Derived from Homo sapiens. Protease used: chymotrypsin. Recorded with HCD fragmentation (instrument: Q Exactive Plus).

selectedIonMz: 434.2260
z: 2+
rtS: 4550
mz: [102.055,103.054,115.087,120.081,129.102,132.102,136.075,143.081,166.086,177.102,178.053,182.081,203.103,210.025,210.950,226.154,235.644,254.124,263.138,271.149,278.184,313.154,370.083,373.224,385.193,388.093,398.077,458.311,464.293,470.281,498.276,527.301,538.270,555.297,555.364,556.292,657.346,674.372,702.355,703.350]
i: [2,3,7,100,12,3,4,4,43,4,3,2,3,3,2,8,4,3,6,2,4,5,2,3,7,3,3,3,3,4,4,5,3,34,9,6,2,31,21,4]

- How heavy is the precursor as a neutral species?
  866.437 Da, obtained as 2 × (m/z − 1.00728).

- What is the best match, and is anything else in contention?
  NRNLGFF
Probability: 99%

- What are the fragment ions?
  166.086: y1 | 313.154: y2 | 271.149: b2 | 385.193: b3 | 498.276: b4 | 555.297: b5 | 702.355: b6 | 254.124: b2-NH3 | 538.270: b5-NH3 | 470.281: a4 | 527.301: a5 | 674.372: a6 | 120.081: imm. F

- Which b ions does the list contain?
  b2, b3, b4, b5 and b6.

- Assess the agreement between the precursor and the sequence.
  The error is -2.8 ppm relative to the theoretical m/z of 434.2272.

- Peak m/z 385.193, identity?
  The peak at m/z 385.193 is b3: the first 3 residues (NRN), charge 1+.

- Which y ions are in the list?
  y1 and y2.